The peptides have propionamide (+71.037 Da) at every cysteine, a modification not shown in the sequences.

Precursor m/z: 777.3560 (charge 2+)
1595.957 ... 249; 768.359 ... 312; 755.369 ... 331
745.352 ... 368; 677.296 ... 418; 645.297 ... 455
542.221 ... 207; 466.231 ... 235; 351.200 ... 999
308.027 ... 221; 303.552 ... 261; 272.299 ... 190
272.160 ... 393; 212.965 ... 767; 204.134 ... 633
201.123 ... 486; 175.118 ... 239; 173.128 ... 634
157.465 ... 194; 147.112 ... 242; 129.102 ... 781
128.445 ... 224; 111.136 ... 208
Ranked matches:
1) SLAM[Oxidation]NEHFAADFGK, probability 99%
Error: -0.4 ppm
Backbone bonds with an ion: 7 of 13
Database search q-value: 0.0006
Protein: Low-density lipoprotein receptor-related protein 2 (LRP2, F1N6H1)
Protein positions: 4498-4511
Species: Bos taurus
Precursor neutral mass: 1552.697 Da
Annotated peaks: {"351.200": "y3", "129.102": "y1-H2O", "173.128": "a2", "204.134": "y2", "201.123": "b2", "645.297": "y12-CH4SO++", "677.296": "y12++", "272.160": "b3", "745.352": "precursor-CH4SO++", "755.369": "y7", "768.359": "precursor-H2O++", "147.112": "y1", "466.231": "y4"}

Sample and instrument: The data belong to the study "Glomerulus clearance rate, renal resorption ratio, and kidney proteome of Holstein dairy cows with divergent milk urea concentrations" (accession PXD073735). Organism: Bos taurus. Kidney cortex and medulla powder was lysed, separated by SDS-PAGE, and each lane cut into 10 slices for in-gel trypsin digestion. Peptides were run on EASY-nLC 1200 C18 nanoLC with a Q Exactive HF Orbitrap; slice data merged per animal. Experimental condition: strain: German Holstein; material: kidney cortex and medulla; medium: total mixed ration, 15% crude protein. Proteins were proteolysed with trypsin. Data were collected on Q Exactive HF.